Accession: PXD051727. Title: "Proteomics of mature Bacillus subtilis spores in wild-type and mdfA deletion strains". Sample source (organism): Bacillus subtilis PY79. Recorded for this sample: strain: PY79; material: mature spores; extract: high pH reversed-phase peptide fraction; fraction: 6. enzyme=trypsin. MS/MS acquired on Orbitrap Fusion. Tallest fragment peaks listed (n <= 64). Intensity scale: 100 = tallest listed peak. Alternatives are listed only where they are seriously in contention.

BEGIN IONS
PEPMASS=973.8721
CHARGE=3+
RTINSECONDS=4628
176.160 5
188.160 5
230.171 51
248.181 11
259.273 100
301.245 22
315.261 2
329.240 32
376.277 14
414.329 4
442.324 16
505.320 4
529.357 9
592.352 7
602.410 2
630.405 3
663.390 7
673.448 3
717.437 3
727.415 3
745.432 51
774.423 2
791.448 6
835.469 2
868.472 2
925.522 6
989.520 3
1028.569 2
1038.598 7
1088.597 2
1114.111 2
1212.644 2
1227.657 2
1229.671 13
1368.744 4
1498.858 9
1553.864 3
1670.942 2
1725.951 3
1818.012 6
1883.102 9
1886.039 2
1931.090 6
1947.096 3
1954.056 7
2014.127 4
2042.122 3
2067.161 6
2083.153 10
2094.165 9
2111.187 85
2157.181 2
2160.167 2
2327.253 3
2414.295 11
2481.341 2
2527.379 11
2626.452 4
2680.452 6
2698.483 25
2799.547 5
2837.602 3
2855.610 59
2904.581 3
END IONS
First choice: (tmt)-VISTDPM(ox)IFATIRPNNIQASEK(tmt)
Estimated confidence: almost certain, 99%
Mods: a TMT 6/10/11-plex tag on the N-terminus, oxidation on M7 and a TMT 6/10/11-plex tag on K22 | Calculated mass: 2918.5941 Da | Error: +0.1 ppm | Intensity explained: 57% | Cleavages seen: 15 of 21 | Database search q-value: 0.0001 | Protein: Electron transfer flavoprotein subunit alpha (etfA, P94551) | Position in protein: 144-165 | Species: Bacillus subtilis | Observed mass: 2918.594 Da
Fragment matches: 230.171 tag ion, 301.245 a1+, 329.240 b1+, 376.277 y1+, 414.329 a2+, 442.324 b2+, 505.320 y2+, 529.357 b3+, 592.352 y3+, 602.410 a4+, 630.405 b4+, 663.390 y4+, 717.437 a5+, 727.415 b5-H2O+, 745.432 b5+, 774.423 y5-NH3+, 791.448 y5+, 925.522 b7-CH4SO+, 989.520 b7+, 1212.644 y9-NH3+, 1229.671 y9+, 1368.744 y10-NH3+, 1498.858 y11+, 1670.942 y13+, 1818.012 y14+, 1931.090 y15+, 2014.127 y16-CH4SO+, 2111.187 y17-CH4SO+, 2157.181 y17-H2O+, 2327.253 y19-CH4SO+, 2414.295 y20-CH4SO+, 2527.379 y21-CH4SO+